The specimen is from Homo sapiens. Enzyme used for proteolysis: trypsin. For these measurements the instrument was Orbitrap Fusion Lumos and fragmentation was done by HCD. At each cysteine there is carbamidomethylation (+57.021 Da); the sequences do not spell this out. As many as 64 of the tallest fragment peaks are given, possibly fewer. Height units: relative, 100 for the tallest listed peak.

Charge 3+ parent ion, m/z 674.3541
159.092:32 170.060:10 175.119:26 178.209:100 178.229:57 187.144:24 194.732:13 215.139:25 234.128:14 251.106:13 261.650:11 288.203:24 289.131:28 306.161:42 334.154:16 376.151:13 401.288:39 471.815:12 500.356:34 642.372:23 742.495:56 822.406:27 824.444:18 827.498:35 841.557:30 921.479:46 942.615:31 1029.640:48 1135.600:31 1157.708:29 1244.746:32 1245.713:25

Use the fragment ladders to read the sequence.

Precursor at m/z 674.3541 and 3+, hence neutral mass 2020.040 Da.

y series | from C-terminus | start H2O + H+ (19.018):
y1 175.119: +156.101 = R
y2 288.203: +113.084 = L/I
y3 401.288: +113.085 = L/I
y4 500.356: +99.068 = V
y ion 742.495: +242.139 = a gap, perhaps E + L/I, or K + N
y ion 841.557: +99.062 = V
y ion 942.615: +101.058 = T
y ion 1029.640: +87.025 = S
y ion 1157.708: +128.068 = Q
y ion 1244.746: +87.038 = S
Between the last y ion and the whole peptide (MH+): 776.30 = an unresolved gap

Reading, N- to C-terminus: [776.30]SQSTV[242.139]VLLR (unresolved stretches are given as masses). Read L as L or I.

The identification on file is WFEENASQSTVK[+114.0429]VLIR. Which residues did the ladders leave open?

The gap of 776.30 is WFEENA, calculated 776.313.
The gap of 242.139 is K[+114.0429], calculated 242.138.
Whole peptide: calculated 2020.038 Da, measured 2020.040.

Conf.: 99%
Annotation:
- y5, 742.495
- y8, 1029.640
- a2, 306.161
- y3, 401.288
- y4, 500.356
- imm W, 159.092
- y10, 1244.746
- y7, 942.615
- y6, 841.557
- y9, 1157.708
- y1, 175.119
- y2, 288.203
- b2, 334.154
- y7^2+, 471.815